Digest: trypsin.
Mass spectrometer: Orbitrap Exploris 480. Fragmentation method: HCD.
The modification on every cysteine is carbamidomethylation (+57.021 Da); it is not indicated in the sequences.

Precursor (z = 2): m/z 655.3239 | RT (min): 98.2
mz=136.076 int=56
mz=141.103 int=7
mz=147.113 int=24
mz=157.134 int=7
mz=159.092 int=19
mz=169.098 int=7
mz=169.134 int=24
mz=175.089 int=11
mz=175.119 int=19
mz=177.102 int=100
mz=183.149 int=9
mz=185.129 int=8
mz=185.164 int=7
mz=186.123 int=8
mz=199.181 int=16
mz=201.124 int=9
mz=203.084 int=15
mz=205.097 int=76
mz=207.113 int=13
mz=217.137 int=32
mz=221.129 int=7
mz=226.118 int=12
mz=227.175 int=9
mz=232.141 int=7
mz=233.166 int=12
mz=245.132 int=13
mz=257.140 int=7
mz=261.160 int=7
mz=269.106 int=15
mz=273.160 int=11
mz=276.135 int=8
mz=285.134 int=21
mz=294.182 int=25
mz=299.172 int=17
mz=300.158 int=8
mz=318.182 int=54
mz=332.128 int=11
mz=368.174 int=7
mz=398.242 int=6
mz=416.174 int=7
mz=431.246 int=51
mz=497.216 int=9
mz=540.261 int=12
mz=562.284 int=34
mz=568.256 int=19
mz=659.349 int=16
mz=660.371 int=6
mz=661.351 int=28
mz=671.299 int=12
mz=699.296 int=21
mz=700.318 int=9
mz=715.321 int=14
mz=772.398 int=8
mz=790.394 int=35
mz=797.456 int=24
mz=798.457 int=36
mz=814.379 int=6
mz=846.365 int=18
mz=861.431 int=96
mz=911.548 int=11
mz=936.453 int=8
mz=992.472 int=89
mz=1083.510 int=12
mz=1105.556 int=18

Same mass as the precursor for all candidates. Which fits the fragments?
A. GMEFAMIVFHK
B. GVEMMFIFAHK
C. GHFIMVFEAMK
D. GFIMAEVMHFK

Candidate D, GFIMAEVMHFK. Ion types: b and y; matched: 2 for A, 1 for B, 1 for C and 11 for D.

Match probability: 99%
Annotated peaks: 147.113 -> y1, 175.089 -> int. MA-CO, 177.102 -> a2, 203.084 -> int. MA, 205.097 -> b2, 217.137 -> int. IM-CO, 233.166 -> int. FI-CO, 245.132 -> int. IM, 257.140 -> int. HF-CO, 261.160 -> int. FI, 269.106 -> int. MH, 285.134 -> int. HF, 294.182 -> y2, 300.158 -> int. AEV, 318.182 -> b3, 332.128 -> int. MAE, 368.174 -> int. VMH, 416.174 -> int. MHF, 431.246 -> y3, 497.216 -> int. EVMH, 562.284 -> y4, 661.351 -> y5, 790.394 -> y6, 861.431 -> y7, 992.472 -> y8, 1105.556 -> y9